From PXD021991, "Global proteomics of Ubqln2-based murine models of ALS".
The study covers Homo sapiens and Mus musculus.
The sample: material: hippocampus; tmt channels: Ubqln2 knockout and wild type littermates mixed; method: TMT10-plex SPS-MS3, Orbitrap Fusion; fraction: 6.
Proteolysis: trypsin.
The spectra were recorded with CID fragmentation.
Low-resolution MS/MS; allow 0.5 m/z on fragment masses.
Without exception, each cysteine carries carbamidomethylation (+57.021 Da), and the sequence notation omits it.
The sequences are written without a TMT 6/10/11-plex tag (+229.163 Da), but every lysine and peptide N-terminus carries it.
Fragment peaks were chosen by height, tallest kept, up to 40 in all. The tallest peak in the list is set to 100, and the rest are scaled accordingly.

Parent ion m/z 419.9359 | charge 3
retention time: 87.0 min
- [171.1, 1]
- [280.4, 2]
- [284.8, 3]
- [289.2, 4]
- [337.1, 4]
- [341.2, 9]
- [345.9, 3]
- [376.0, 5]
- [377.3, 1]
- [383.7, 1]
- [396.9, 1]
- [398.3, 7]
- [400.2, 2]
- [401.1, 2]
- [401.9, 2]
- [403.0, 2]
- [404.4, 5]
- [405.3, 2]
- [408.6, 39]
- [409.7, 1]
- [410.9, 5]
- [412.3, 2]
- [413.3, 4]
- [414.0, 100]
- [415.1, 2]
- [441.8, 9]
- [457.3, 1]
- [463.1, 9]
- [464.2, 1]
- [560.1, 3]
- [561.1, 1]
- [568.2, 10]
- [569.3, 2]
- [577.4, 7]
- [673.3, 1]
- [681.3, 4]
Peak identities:
463.1  y2 +SK
577.4  y3 +N
289.2  y3(2+)
345.9  y4(2+) +L
568.2  b3 +LPQ
681.3  b4 +L
341.2  b4(2+)
398.3  b5(2+) +N
441.8  b6(2+) +S
560.1  y3-NH3
414.0  p-H2O(3+)
464.2  y2 13C
561.1  y3-NH3 13C
569.3  b3 13C
Assignment: LPQLNSK, probable; or IPQLNSK, unlikely
Modifications: only the fixed ones
Molecular formula: C51[13C]8H102N12[15N]2O15
Calculated monoisotopic mass: 1256.7858 Da
Error: +0.0 ppm
Bonds covered: 4 of 6
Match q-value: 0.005
Observed mass: 1256.786 Da
Stretches of unproven order: L1-Q3